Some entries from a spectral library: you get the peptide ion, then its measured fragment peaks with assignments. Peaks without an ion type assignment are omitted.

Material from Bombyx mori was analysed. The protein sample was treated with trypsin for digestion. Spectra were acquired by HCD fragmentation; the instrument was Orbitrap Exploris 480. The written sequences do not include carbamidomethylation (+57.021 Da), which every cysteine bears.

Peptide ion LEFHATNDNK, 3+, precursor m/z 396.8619
peak 129.103 999 (y1-H2O);
peak 130.087 180 (y1-NH3);
peak 147.114 239 (y1);
peak 215.140 217 (a2);
peak 244.130 111 (y2-NH3);
peak 261.157 362 (y2);
peak 376.185 50 (y3);
peak 400.192 143 (y7^2);
peak 414.180 217 (int EFH);
peak 485.219 48 (int EFHA);
peak 490.226 63 (y4);
peak 591.276 113 (y5);
peak 644.302 39 (y6-H2O);
peak 645.293 56 (y6-NH3);
peak 662.316 286 (y6);
peak 799.372 68 (y7)
Confidence: 0.99

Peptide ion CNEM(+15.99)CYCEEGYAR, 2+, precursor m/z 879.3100
peak 175.120 371 (y1);
peak 244.095 170 (int NE);
peak 246.158 348 (y2);
peak 258.056 278 (b2-NH3);
peak 275.083 678 (b2);
peak 277.086 94 (int EM(+15.99));
peak 386.114 70 (b3-H2O);
peak 387.100 302 (b3-NH3);
peak 391.130 68 (int NEM(+15.99));
peak 404.126 617 (b3);
peak 409.221 129 (y3);
peak 466.244 647 (y4);
peak 534.136 150 (b4-NH3);
peak 551.163 186 (b4);
peak 595.289 417 (y5);
peak 724.331 415 (y6);
peak 866.353 72 (y7-H2O);
peak 884.364 999 (y7);
peak 1047.427 719 (y8);
peak 1190.440 93 (y9-NH3);
peak 1207.460 917 (y9);
peak 1290.497 440 (y10-CH4SO);
peak 1354.499 197 (y10);
peak 1419.542 270 (y11-CH4SO);
peak 1483.540 113 (y11)
Confidence: 0.99

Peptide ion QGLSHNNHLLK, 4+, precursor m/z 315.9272
peak 147.114 999 (y1);
peak 168.078 114 (b2-H2O);
peak 169.063 114 (b2-NH3);
peak 187.145 166 (y3^2);
peak 260.198 328 (y2);
peak 481.767 113 (y8^2);
peak 734.328 102 (b7-NH3);
peak 738.439 109 (y6)
Confidence: 0.99